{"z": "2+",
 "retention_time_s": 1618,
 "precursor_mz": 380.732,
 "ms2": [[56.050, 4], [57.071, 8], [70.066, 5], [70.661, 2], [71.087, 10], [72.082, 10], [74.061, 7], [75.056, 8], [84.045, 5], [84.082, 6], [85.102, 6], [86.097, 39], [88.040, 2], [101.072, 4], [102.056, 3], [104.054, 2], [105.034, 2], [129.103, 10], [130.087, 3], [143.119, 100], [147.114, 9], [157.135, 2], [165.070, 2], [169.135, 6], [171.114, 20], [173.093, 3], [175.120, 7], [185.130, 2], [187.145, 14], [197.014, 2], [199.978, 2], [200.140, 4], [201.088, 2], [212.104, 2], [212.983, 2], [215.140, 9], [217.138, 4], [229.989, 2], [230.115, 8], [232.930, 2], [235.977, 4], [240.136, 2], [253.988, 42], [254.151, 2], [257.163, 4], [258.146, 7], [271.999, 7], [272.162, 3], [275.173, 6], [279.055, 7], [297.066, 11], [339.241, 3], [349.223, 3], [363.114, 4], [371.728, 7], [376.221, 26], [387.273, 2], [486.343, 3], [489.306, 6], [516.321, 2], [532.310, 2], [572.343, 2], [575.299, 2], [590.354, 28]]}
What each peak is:
T immonium	74.061
Q-NH3 immonium	84.045
K-NH3 immonium	84.082
L/I immonium	86.097
Q immonium	101.072
y1-H2O	129.103
y1-NH3	130.087
a2	143.119
y1	147.114
b2	171.114
internal IT-CO	187.145
internal TQ-H2O	212.104
internal IT	215.140
internal TQ	230.115
b3-H2O	254.151
y2-H2O	257.163
y2-NH3	258.146
b3	272.162
y2	275.173
parent-H2O++	371.728
y3	376.221
y4	489.306
y5-H2O	572.343
y5	590.354
Putative peptide: GITITQK
Reliability: almost certain
Other candidates: none found
PTMs: none; Elemental formula: C33H61N9O11; Bonds covered: 5 of 6; Precursor neutral mass: 759.449 Da; Residues whose order the peaks leave open: G1-I2

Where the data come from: Proteins were subjected to digestion with trypsin. Instrument for these spectra: Q Exactive.